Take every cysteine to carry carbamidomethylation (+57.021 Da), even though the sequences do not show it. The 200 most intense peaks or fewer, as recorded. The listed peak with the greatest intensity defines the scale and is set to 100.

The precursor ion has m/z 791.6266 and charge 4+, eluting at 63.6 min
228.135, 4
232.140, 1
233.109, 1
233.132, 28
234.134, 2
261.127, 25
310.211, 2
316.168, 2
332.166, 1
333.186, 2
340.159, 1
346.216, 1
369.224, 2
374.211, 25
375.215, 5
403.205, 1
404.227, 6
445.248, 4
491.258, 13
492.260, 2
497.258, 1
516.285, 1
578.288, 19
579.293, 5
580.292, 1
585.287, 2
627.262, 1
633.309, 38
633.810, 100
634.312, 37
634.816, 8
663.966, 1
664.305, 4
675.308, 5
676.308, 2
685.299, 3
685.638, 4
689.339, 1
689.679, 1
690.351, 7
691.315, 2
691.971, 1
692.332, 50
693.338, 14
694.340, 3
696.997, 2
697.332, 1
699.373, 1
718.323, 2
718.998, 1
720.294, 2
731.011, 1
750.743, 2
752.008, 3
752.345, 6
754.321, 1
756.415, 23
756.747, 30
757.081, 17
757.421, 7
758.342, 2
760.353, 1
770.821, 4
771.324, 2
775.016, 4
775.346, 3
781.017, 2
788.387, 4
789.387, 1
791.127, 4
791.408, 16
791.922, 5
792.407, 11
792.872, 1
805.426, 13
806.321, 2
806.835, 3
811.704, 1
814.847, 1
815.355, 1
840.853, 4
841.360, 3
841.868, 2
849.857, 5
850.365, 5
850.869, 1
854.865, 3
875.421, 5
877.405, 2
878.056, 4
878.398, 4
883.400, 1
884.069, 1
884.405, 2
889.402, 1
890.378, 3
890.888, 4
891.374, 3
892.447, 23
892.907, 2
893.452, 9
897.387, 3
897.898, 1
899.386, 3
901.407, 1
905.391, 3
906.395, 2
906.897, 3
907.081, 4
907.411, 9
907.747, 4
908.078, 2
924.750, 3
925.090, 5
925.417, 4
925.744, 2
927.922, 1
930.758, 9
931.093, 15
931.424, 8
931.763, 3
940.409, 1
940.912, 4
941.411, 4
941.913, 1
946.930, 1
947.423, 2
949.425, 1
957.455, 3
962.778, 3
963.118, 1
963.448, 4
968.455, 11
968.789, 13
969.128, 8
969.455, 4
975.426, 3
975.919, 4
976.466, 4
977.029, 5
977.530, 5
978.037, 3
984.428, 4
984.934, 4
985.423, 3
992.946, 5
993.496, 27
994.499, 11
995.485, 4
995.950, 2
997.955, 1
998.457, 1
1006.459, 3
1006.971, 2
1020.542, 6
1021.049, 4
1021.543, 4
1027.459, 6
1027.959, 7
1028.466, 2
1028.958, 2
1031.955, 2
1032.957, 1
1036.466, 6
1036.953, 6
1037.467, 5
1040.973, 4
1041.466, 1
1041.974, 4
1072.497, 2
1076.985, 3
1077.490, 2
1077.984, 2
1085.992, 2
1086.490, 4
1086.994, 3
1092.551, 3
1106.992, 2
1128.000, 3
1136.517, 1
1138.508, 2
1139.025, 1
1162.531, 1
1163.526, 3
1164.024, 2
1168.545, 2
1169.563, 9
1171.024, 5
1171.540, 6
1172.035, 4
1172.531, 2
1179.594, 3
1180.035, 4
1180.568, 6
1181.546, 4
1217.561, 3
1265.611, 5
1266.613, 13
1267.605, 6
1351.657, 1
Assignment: M[+15.9949]LLAAGSAASGNNHRDDDTASVTSLNSSATGR [confident, 99%]
Calculated mass: 3162.4596 Da | Mass error: +5.6 ppm | Explained intensity: 42% | Bonds covered: 18 of 31 | Protein match: Transcription initiation factor TFIID subunit 1 (TAF1, P21675) | Location: 1153-1184 | Species: Homo sapiens | Order taken from the database: M1-L2, G6-A8, S10-D18, T19-A20, G31-R32
Explained peaks: 228.135 is internal LN, 232.140 is y2+, 233.132 is a2+, 234.134 is a2+ isotope, 261.127 is b2+, 310.211 is b3-CH4SO+, 333.186 is y3+, 346.216 is a3+, 374.211 is b3+, 375.215 is b3+ isotope, 404.227 is y4+, 445.248 is b4+, 491.258 is y5+, 492.260 is y5+ isotope, 497.258 is y10++, 516.285 is b5+, 578.288 is y6+, 579.293 is y6+ isotope, 580.292 is y6+ 2nd isotope, 675.308 is y7-NH3+, 676.308 is y7-NH3+ isotope, 691.315 is b21+++, 692.332 is y7+, 693.338 is y7+ isotope, 694.340 is y7+ 2nd isotope, 788.387 is y8-NH3+, 789.387 is y8-NH3+ isotope, 811.704 is y24+++, 875.421 is y9-NH3+, 883.400 is y27+++, 892.447 is y9+, 893.452 is y9+ isotope, 906.897 is b18++, 907.081 is y28+++, 907.411 is y28+++ isotope, 907.747 is y28+++ 2nd isotope, 908.078 is y28+++ 3rd isotope, 930.758 is y29+++, 931.093 is y29+++ isotope, 931.424 is y29+++ 2nd isotope, 931.763 is y29+++ 3rd isotope, 968.455 is y30+++, 968.789 is y30+++ isotope, 969.128 is y30+++ 2nd isotope, 969.455 is y30+++ 3rd isotope, 976.466 is y10-NH3+, 984.428 is b20-NH3++, 984.934 is b20-NH3++ isotope, 992.946 is b20++, 993.496 is y10+, 994.499 is y10+ isotope, 1027.459 is b21-H2O++, 1027.959 is b21-H2O++ isotope, 1028.466 is b21-H2O++ 2nd isotope, 1036.466 is b21++, 1076.985 is b22-H2O++, 1077.490 is b22-H2O++ isotope, 1077.984 is b22-H2O++ 2nd isotope, 1085.992 is b22++, 1086.490 is b22++ isotope, 1086.994 is b22++ 2nd isotope, 1128.000 is b23-NH3++, 1136.517 is b23++, 1171.024 is b24-H2O++, 1179.594 is y12+, 1180.035 is b24++, 1181.546 is y23++

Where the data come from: Sample origin: Homo sapiens. Conditions of this sample: strain: HEK293T; material: cells. Digestion was done with trypsin. The fragmentation method was HCD.